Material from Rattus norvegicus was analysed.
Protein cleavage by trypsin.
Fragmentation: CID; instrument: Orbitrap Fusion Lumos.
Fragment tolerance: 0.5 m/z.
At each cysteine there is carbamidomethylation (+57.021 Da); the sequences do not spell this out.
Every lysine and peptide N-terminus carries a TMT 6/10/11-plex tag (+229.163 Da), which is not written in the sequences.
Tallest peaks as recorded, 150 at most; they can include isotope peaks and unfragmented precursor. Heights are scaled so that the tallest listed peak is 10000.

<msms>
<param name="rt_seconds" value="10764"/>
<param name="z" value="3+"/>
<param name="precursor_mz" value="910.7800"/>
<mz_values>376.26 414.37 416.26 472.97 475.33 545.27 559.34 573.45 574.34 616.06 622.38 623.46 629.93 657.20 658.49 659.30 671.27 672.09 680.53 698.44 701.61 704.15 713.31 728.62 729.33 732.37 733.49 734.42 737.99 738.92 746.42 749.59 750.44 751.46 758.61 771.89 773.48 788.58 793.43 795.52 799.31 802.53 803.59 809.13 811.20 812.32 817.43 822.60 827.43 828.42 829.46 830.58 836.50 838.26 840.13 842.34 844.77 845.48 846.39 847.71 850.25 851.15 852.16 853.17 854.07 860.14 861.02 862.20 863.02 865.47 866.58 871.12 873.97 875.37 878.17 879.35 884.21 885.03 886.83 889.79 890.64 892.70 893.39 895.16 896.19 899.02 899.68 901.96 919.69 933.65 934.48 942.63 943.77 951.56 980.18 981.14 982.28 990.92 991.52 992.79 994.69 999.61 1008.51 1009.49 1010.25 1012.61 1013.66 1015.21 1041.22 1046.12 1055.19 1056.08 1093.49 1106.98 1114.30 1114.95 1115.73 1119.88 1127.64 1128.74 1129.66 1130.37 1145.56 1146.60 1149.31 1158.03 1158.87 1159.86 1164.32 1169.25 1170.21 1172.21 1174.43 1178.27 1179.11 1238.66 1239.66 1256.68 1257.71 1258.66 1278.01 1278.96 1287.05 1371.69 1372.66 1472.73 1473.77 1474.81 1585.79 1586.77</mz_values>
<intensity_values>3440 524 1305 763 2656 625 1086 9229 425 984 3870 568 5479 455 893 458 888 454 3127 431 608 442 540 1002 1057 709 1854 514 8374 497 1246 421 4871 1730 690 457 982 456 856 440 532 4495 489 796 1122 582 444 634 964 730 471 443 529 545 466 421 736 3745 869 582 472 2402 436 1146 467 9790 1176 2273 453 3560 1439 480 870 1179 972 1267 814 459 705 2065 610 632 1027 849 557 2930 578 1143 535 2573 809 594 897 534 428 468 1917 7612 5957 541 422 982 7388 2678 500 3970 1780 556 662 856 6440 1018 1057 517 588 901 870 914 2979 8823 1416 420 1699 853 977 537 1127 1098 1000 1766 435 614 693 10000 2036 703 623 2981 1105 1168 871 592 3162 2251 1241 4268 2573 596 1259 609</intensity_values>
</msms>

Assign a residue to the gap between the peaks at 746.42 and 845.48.
Observed 99.06, residue mass 99.07, matched to valine (V).

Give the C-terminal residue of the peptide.
Lysine, symbol K.

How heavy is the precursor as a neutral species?
2729.318 Da = 3 × (m/z − 1.00728).

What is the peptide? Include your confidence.
ADEGGSVYHLTDEDFDQFVK - 99%

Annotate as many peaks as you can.
376.26  y1
416.26  b2
475.33  y2
545.27  b3
573.45  b9²⁺
622.38  y3
623.46  y3 M+1
629.93  b10²⁺
680.53  b11²⁺
733.49  y4-NH3
734.42  y4-NH3 M+1
737.99  b12²⁺
746.42  b6
750.44  y4
751.46  y4 M+1
793.43  y11²⁺ or b13-H2O²⁺
802.53  b13²⁺
827.43  b7-H2O
845.48  b7
846.39  b7 M+1
851.15  b14-H2O²⁺
860.14  b14²⁺
862.20  y12²⁺
865.47  y5
866.58  y5 M+1
933.65  b15²⁺
943.77  y13²⁺
990.92  b16²⁺
1008.51  b8
1009.49  b8 M+1
1012.61  y6
1013.66  y6 M+1
1046.12  b17-H2O²⁺
1055.19  b17²⁺
1093.49  y17²⁺
1127.64  y7
1128.74  b18²⁺
1145.56  b9
1146.60  b9 M+1
1158.03  y18²⁺
1169.25  b19-H2O²⁺
1178.27  b19²⁺
1238.66  y8-H2O
1256.68  y8
1257.71  y8 M+1
1258.66  b10
1371.69  y9
1372.66  y9 M+1
1472.73  y10
1473.77  y10 M+1
1585.79  y11
1586.77  y11 M+1

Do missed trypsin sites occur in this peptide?
No, none.

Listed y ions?
y1, y2, y3, y4, y5, y6, y7, y8, y9, y10, y11, y12, y13, y17 and y18.

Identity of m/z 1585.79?
The peak at m/z 1585.79 comes from y11, that is, the last 11 residues (LTDEDFDQFVK), charge 1+.